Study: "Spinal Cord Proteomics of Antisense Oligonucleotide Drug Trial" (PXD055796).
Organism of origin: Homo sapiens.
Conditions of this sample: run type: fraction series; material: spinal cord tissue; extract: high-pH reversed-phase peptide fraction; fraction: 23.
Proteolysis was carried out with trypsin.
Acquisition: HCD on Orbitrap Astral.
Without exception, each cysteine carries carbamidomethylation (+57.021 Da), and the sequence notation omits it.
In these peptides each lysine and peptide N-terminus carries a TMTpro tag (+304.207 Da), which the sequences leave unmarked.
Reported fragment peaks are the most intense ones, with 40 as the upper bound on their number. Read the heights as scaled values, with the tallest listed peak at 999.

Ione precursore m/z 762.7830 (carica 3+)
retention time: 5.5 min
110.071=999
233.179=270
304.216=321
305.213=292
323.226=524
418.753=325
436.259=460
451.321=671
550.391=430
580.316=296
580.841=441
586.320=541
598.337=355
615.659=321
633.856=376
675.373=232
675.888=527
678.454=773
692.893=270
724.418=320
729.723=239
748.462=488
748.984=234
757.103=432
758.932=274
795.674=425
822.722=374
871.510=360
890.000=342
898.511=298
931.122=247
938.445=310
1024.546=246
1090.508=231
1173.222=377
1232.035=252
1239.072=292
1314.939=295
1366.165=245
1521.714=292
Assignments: {"y1 +K": 451.321, "y2 +V": 550.391, "y3 +Q": 678.454, "b5": 898.511, "b8++ +PLS": 598.337, "b9++ +A": 633.856, "y8-H2O++": 580.841, "b10-H2O++": 675.373, "prec-NH3+++": 757.103, "imm H": 110.071, "cleaved tag": 305.213}
Plausible peptides:
* LQQSHPLSATQIQVK - fairly high, 90%
Mods: only the fixed ones
Theoretical neutral mass: 2285.3353 Da
Matched intensity: 35%
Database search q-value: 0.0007
Species: Homo sapiens
Observed mass: 2285.327 Da
Order not fixed by the main ion series: L1-H5, P6-S8, T10-I12